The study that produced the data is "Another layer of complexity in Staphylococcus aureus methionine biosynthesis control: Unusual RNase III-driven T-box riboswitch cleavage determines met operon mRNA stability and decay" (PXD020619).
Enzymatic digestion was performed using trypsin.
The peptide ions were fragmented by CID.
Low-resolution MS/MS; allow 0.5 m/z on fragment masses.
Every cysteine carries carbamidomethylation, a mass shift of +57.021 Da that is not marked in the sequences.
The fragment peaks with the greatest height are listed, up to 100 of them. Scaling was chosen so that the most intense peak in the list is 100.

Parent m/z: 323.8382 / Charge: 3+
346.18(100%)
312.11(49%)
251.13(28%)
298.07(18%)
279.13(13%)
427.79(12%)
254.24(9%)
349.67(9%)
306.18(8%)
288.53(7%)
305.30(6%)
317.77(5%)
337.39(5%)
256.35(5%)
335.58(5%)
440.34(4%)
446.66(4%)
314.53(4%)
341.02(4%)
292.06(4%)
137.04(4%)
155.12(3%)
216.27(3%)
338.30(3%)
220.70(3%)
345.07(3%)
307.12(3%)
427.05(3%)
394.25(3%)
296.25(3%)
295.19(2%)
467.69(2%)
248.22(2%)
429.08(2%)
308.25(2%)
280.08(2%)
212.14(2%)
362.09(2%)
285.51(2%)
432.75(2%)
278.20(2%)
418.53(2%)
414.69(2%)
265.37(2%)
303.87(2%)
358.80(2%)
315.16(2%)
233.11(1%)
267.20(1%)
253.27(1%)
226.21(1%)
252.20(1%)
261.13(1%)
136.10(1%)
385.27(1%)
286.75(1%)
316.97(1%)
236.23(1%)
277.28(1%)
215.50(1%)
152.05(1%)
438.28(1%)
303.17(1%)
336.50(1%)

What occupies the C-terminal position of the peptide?
Lysine, K.

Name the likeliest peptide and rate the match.
DYDK(+8)WVK(+8), 99%

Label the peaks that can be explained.
mz,ion
155.12,y1+
251.13,a2+
254.24,y2+
279.13,b2+
346.18,y5++
349.67,b5-H2O++
394.25,b3+
427.79,y6++
440.34,y3+

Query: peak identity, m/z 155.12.
Ion: y1+. m/z: 155.12. Corresponds to the last residue (K), charge 1+.